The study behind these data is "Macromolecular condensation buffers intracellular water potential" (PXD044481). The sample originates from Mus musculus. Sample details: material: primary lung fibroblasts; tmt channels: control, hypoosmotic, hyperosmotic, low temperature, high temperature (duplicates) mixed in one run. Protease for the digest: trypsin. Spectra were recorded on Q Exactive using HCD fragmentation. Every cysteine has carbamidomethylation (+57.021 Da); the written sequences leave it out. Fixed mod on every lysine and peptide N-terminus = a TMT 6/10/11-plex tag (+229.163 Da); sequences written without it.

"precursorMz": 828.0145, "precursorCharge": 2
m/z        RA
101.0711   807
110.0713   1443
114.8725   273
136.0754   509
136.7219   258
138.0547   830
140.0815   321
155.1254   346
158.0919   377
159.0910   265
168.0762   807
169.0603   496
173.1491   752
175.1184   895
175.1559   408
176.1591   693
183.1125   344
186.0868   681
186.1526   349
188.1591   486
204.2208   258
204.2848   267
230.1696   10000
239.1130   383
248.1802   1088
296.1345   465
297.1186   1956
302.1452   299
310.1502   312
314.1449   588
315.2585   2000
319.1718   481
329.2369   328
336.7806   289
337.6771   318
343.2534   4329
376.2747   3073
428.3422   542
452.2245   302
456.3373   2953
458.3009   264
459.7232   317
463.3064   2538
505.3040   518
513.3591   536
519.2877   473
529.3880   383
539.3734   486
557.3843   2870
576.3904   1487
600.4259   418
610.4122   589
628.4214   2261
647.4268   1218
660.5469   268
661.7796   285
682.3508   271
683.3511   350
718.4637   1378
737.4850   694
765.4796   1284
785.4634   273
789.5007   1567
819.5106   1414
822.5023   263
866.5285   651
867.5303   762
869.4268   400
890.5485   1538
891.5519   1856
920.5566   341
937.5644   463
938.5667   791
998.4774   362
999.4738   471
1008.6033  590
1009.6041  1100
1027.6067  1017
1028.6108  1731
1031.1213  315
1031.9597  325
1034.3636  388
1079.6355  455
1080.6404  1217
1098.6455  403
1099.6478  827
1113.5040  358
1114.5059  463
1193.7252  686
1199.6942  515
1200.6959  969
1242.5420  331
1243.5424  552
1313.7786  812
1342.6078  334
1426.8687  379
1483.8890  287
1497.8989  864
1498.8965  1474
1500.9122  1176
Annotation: 376.2747 (y1+ +K); 463.3064 (y2+ +S); 576.3904 (y3+ +L); 647.4268 (y4+ +A); 718.4637 (y5+ +A); 789.5007 (y6+ +A); 890.5485 (y7+ +T); 1027.6067 (y8+ +H); 1098.6455 (y9+ +A); 1199.6942 (y10+ +T); 343.2534 (b1+ +L); 456.3373 (b2+ +L); 557.3843 (b3+ +T); 628.4214 (b4+ +A); 765.4796 (b5+ +H); 866.5285 (b6+ +T); 937.5644 (b7+ +A); 1008.6033 (b8+ +A); 1079.6355 (b9+ +A); 1009.6041 (y8-H2O+); 505.3040 (y8-H2O++); 1080.6404 (y9-H2O+); 539.3734 (b3-H2O+); 610.4122 (b4-H2O+); 315.2585 (a1+); 428.3422 (a2+); 529.3880 (a3+); 600.4259 (a4+); 737.4850 (a5+); 239.1130 (int(HT)); 310.1502 (int(TAH)); 110.0713 (imm H); 230.1696 (whole tag)
What it could be: {"LLTAHTAAALSK": "secure, 99%"}
Elemental formula: C69[13C]8H133N17[15N]2O20
Precursor error: -2.3 ppm
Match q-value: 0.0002
Taxon: Mus musculus
Residues the ladder does not order: none